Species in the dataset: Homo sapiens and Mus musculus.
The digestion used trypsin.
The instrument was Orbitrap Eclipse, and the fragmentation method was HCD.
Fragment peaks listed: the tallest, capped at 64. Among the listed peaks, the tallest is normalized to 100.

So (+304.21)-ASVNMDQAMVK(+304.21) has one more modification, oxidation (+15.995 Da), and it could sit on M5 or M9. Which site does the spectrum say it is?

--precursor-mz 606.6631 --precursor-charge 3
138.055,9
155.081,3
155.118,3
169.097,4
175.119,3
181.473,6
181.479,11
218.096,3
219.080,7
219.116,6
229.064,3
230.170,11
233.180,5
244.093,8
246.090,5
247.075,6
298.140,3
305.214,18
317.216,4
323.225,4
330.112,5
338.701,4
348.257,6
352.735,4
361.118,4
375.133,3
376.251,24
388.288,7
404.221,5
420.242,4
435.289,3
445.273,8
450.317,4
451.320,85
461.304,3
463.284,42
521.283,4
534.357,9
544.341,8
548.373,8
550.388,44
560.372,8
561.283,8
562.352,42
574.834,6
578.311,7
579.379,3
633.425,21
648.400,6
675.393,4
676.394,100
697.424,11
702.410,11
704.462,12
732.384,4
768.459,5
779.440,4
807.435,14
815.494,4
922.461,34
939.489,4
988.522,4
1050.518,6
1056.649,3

Ion(s) y3 at 697.424, b5 at 807.435 and b6 at 922.461: match for M9, no match for M5. (+304.21)-ASVNMDQAM(+15.99)VK(+304.21), modified at M9.

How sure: very high
Fragment matches: 676.394 [b4]; 451.320 [y1]; 550.388 [y2]; 463.284 [b2]; 562.352 [b3]; 922.461 [b6]; 376.251 [b1]; 633.425 [y3-CH4SO]; 305.214 [tag ion]; 807.435 [b5]; 704.462 [y4-CH4SO]; 697.424 [y3]; 534.357 [a3]; 244.093 [internal DQ]; 445.273 [b2-H2O]; 544.341 [b3-H2O]; 219.080 [internal AM(+15.99)]; 1050.518 [b7]; 348.257 [a1]; 648.400 [a4]; 247.075 [internal MD]; 768.459 [y4]; 246.090 [internal NM]; 361.118 [internal NMD]; 779.440 [a5]; 435.289 [a2]; 375.133 [internal MDQ]; 218.096 [internal NM-CO]